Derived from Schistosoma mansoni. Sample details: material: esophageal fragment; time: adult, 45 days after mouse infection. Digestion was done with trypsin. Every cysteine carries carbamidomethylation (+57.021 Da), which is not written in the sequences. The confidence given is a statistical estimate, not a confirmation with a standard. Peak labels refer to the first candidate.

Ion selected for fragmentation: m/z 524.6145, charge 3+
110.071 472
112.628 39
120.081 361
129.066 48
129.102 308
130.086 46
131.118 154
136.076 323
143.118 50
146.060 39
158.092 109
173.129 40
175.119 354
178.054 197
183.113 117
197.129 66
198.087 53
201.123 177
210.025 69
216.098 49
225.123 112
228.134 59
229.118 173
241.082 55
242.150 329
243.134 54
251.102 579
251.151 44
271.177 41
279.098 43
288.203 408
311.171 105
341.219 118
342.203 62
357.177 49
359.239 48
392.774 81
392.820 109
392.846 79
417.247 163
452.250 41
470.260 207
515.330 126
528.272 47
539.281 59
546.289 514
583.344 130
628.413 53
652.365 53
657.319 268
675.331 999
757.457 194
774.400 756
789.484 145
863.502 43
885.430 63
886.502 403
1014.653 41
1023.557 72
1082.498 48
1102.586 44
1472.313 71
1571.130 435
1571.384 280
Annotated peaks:
158.09 y1-NH3
173.13 internal LS-CO
175.12 y1
183.11 internal LS-H2O
198.09 internal SQ-H2O
201.12 internal LS
216.10 internal SQ
225.12 b2-NH3
228.13 internal QV
229.12 internal VE
242.15 b2
243.13 internal EL
271.18 y2-NH3
288.20 y2
341.22 b3
342.20 internal VEL
357.18 internal QVE
417.25 y3
452.25 b4-H2O
470.26 b4
546.29 y4
583.34 b5
652.37 b6-H2O
657.32 y5-H2O
675.33 y5
774.40 y6
885.43 y7-NH3
Matches:
1) LQVELSQVEEEIR (very high)
Modified residues: none
Chemical formula: C67H114N18O25
Error: +0.9 ppm
Share of listed intensity explained: 51%
Cleavages seen: 10 of 12
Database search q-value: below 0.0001
Order taken from the database: L1-Q2, S6-Q7
Probably mixed in: DYGVLHEELGVALR [z=3] - b2 279.10, y3 359.24, y5 515.33, y6 628.41, y7 757.46, y8 886.50, y9 1023.56